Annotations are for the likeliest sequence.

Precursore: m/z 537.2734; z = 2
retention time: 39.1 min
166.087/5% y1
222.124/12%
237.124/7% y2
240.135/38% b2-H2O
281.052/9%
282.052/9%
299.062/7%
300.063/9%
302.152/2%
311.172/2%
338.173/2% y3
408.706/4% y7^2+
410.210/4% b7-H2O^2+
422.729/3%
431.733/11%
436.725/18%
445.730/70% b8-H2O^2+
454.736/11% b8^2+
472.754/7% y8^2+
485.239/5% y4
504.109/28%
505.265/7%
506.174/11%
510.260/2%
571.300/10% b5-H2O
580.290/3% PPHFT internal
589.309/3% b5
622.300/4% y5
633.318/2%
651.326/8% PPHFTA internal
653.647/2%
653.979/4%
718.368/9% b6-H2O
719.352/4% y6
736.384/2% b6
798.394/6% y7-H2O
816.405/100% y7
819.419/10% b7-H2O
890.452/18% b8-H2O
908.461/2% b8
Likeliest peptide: EKPPHFTAF - 99%
Modified residues: none
Chemical formula: C52H72N12O13
Theoretical neutral mass: 1072.5342 Da
Precursor mass error: -1.8 ppm
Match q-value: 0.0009
Protein's organism: Plasmodium falciparum
Neutral mass: 1072.532 Da
Cleavage: one end was not made by the enzyme
Order taken from the database: none

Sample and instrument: The sample analysed here came from Plasmodium falciparum 3D7. Experimental condition: material: schizonts (in human erythrocytes); extract: anti-HA immunoprecipitate, SDS-PAGE gel band; fraction: gel band G. Digestion: trypsin. MS2 spectra: CID, acquired on Orbitrap Fusion Lumos.